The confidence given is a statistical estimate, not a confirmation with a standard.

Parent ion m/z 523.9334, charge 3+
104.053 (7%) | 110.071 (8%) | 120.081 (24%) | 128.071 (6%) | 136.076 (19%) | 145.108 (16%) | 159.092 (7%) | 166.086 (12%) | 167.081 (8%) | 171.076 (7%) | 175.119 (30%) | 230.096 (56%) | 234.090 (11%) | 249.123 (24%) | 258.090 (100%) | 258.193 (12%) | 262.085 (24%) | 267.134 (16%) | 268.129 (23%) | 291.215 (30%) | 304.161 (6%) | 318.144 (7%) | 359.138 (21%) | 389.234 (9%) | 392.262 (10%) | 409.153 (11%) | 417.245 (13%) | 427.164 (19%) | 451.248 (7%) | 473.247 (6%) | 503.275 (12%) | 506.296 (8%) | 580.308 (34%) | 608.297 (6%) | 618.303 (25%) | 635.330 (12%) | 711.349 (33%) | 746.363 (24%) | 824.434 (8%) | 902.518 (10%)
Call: (itraq4)-IMNDQLMYLER
P(correct): 99%
Modified residues: an iTRAQ 4-plex tag on the N-terminus
Monoisotopic mass: 1568.7813 Da
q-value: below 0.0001
Order taken from the database: none
Peak assignments:
imm(M)	104.053
imm(Y)	136.076
intact tag	145.108
y1+	175.119
b1+	258.193
y2+	304.161
b2+	389.234
y3+	417.245
b3+	503.275
y4+	580.308
b4+	618.303
y5+	711.349
b5+	746.363
y6+	824.434

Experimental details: This one is from Mus musculus. Sample details: material: sperm; itraq mix: Cmtm4 knockout and wild type. The digestion used trypsin. The experiment used Q Exactive as its mass spectrometer.